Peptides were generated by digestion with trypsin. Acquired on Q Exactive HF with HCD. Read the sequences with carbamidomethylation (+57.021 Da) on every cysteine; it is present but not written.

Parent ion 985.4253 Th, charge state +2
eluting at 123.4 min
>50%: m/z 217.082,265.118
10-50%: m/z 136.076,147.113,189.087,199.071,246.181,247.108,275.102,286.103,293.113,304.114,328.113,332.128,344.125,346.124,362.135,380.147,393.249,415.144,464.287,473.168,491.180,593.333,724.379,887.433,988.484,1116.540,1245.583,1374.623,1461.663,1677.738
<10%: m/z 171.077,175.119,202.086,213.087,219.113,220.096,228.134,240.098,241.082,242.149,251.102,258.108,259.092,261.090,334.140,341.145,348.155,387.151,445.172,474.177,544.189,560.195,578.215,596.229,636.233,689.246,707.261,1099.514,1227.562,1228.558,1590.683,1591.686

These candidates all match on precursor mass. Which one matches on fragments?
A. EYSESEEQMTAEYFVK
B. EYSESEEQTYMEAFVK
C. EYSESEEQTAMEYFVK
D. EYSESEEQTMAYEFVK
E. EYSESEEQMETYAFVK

Candidate B.

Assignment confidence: almost certain
Interpreted peaks: y1 147.113; y2 246.181; y3 393.249; y4 464.287; y5 593.333; y6 724.379; y7 887.433; y8 988.484; y9 1116.540; y10 1245.583; y11 1374.623; y12 1461.663; y13 1590.683; y14 1677.738; b2 293.113; b3 380.147; b5 596.229; y9-NH3 1099.514; y10-H2O 1227.562; y10-NH3 1228.558; b2-H2O 275.102; b3-H2O 362.135; b4-H2O 491.180; b5-H2O 578.215; b6-H2O 707.261; a2 265.118; int SE-CO 189.087; int SE-H2O 199.071; int SE 217.082; int AF 219.113; int EQ-H2O 240.098; int EE-H2O 241.082; int YS 251.102; int EQ 258.108; int EE 259.092; int ME 261.090; int SES-H2O 286.103; int SES 304.114; int ESE-H2O 328.113; int MEA 332.128; int ESE 346.124; int EAF 348.155; int EEQ 387.151; Y immonium 136.076; y13 isotope 1591.686